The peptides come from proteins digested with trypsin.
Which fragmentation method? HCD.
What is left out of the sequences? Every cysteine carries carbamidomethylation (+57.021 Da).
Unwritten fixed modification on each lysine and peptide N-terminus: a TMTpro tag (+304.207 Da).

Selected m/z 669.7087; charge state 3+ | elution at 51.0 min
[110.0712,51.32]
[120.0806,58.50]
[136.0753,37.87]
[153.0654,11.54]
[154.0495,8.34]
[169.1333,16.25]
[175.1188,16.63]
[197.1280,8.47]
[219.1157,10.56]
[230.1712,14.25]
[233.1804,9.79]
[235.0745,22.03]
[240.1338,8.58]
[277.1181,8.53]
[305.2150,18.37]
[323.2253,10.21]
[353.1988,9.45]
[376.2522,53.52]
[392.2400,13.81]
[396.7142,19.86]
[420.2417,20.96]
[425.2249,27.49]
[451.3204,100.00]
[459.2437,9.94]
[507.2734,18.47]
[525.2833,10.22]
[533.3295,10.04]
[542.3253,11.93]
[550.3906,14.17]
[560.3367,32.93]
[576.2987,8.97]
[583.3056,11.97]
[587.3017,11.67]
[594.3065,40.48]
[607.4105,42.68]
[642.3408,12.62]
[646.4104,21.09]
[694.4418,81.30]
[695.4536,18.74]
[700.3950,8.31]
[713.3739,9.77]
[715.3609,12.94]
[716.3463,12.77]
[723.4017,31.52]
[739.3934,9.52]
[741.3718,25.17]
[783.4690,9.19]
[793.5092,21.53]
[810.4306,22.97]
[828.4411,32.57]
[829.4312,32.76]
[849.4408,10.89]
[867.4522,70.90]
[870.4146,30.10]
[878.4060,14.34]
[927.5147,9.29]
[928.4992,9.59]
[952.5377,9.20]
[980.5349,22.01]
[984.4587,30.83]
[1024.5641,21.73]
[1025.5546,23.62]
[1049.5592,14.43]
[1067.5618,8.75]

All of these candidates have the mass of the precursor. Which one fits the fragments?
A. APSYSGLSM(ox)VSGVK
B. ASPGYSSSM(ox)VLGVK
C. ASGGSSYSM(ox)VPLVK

Candidate A.

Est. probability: 0.99
Fragment ions: Y immonium (136.08) | internal SM(ox) (235.07) | cleaved tag (305.22) | b1 (376.25) | y1 (451.32) | b3-18 (542.33) | y2 (550.39) | b3 (560.34) | y3 (607.41) | y4 (694.44) | b4 (723.40) | y5 (793.51) | b5 (810.43) | b6-18 (849.44) | b6 (867.45) | a7 (952.54) | b7 (980.53) | b8-18 (1049.56) | b8 (1067.56)